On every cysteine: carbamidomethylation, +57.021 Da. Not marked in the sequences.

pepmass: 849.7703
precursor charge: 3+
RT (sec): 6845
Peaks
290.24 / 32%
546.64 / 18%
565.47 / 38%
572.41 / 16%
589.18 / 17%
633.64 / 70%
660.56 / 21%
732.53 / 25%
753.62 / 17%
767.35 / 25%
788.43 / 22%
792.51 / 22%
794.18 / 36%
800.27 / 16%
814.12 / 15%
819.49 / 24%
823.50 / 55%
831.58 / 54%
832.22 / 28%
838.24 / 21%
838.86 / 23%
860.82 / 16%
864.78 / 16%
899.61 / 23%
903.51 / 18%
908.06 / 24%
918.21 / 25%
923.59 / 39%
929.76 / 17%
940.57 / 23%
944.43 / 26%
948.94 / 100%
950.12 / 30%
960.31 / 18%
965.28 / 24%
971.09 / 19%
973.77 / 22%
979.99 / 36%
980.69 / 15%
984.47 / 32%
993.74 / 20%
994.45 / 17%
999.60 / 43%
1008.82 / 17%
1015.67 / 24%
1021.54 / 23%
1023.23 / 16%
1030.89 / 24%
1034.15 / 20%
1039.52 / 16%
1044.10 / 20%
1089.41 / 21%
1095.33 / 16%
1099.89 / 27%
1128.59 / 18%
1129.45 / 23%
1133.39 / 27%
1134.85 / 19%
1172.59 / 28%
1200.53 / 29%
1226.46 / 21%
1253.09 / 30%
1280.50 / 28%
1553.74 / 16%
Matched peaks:
- 290.24: y(2)
- 633.64: y(5)
- 660.56: b(6)
- 732.53: y(6)
- 788.43: b(7)
- 794.18: y(14)++
- 814.12: y(15)-H2O++
- 819.49: y(7)
- 899.61: b(17)-H2O++
- 903.51: b(8)
- 944.43: y(17)++
- 948.94: b(18)-H2O++
- 979.99: y(18)++
- 999.60: b(19)-H2O++
- 1008.82: b(19)++
- 1172.59: b(11)
Peptide candidates:
* [Carbamyl]-FLTALAQDGVINEEALSVTELDR (confidence 35%)
* other (confidence 65%)

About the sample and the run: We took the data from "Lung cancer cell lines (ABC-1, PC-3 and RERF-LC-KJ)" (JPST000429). Sample source (organism): Homo sapiens. Sample details: strain: PC-3; material: cells; health: lung adenocarcinoma. For digestion, trypsin was used. Spectra were acquired by CID fragmentation; the instrument was LTQ Orbitrap. Fragment m/z values are accurate only to about 0.5.